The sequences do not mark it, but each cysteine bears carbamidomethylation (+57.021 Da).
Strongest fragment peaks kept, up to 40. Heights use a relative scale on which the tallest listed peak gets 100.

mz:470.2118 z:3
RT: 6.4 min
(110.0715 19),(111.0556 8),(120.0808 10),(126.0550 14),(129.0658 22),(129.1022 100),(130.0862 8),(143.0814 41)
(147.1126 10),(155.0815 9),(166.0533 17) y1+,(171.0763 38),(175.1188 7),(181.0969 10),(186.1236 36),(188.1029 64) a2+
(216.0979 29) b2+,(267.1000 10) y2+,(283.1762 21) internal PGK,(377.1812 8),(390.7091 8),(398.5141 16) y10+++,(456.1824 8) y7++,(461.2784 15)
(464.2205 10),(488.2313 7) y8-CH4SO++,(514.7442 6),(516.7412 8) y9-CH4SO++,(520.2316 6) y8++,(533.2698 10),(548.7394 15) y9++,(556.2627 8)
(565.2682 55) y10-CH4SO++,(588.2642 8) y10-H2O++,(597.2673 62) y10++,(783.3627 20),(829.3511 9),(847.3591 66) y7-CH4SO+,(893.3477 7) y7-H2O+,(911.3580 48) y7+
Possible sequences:
1. NTPGKPM[Oxidation]REDTM[Oxidation]: 99%
Formula: C55H93N17O22S2
Bonds covered: 6 of 11
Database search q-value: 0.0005
Protein's organism: Homo sapiens
Observed mass: 1407.614 Da
Stretches of unproven order: N1-T2, P6-D10

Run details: Sample species: Homo sapiens. Peptides were produced with trypsin as the protease. Instrument = Q Exactive; fragmentation = HCD.